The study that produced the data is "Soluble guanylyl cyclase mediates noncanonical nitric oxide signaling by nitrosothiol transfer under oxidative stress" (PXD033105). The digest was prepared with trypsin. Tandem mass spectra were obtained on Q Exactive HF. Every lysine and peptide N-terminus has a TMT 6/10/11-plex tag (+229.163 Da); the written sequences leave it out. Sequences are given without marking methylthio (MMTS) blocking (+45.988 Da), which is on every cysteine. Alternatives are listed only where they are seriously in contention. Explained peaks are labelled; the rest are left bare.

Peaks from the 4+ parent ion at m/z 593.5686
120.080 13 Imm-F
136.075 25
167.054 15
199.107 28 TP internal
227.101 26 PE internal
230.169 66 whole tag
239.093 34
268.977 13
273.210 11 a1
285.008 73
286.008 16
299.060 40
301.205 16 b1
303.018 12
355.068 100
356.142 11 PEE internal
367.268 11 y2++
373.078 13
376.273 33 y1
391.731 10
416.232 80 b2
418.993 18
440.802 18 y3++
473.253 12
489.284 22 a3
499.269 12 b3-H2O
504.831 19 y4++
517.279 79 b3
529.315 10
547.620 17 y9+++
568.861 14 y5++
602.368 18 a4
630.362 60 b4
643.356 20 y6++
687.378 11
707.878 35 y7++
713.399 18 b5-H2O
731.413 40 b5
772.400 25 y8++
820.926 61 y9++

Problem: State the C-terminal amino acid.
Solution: It is lysine (K).

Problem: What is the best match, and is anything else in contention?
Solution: ADTLTPEECQQFKK [99%]

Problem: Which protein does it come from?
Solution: Septin-7 (Septin7, O55131, Mus musculus), residues 195 to 208; number of other genes with the same peptide: 6.